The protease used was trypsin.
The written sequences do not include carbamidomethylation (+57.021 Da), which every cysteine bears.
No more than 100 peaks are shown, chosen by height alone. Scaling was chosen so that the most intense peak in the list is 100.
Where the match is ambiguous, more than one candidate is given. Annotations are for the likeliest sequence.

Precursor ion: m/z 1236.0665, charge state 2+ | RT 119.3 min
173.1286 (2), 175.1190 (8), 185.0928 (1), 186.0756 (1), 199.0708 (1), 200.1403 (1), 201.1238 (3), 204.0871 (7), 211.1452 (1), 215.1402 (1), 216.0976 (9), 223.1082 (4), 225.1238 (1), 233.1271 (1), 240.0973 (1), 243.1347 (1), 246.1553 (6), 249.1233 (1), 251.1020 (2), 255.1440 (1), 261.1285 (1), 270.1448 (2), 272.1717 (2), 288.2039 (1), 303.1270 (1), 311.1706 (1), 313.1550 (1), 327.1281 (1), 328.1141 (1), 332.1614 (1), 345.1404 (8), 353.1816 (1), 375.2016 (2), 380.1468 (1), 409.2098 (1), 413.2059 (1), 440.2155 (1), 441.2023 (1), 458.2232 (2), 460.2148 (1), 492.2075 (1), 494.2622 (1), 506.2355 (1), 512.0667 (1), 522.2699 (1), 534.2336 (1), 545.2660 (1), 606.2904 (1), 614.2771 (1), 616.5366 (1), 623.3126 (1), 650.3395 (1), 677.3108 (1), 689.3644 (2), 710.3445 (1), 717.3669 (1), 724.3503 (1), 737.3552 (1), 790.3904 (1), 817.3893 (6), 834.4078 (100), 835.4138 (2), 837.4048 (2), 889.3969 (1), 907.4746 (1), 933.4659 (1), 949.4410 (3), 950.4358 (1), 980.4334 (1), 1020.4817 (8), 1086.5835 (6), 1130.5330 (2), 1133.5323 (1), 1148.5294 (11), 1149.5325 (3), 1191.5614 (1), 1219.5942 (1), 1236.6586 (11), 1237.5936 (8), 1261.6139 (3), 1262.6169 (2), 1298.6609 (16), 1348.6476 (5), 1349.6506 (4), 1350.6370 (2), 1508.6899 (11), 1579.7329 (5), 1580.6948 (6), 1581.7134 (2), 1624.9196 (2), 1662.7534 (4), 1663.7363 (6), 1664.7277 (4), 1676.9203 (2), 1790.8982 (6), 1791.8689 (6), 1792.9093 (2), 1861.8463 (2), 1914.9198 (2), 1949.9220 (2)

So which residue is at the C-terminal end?
Arginine, written R.

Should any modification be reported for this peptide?
Affirmative: oxidation on M8.

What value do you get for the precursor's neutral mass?
Mass (neutral) 2470.118 Da, computed as (m/z − 1.00728) × 2.

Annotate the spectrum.
175.12 (y1), 246.16 (y2), 375.20 (y3), 522.27 (y4), 623.31 (y5), 737.36 (y6), 834.41 (y7), 949.44 (y8), 1020.48 (y9), 1148.53 (y10), 1261.61 (y11), 1348.65 (y12), 1508.69 (y13), 1579.73 (y14), 216.10 (b2), 345.14 (b3), 458.22 (b4), 606.29 (y5-17), 817.39 (y7-17), 1130.53 (y10-18), 1662.75 (y15-64), 199.07 (b2-17), 327.13 (b3-18), 328.11 (b3-17), 440.22 (b4-18), 441.20 (b4-17), 614.28 (b6-18), 173.13 (int. LS-28), 201.12 (int. LS), 215.14 (int. EL-28), 225.12 (int. EL-18), 243.13 (int. EL), 249.12 (int. TF), 261.13 (int. LM[+15.9949]), 332.16 (int. LM[+15.9949]A), 492.21 (int. NTFE), 835.41 (y7 13C), 950.44 (y8 13C), 1149.53 (y10 13C), 1262.62 (y11 13C), 1349.65 (y12 13C)

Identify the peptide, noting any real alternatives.
SQELSSLM[+15.9949]ACSIQADPNTFEAR
Probability: 99%

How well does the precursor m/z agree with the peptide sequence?
The theoretical m/z is 1236.0625, which gives an error of +3.2 ppm.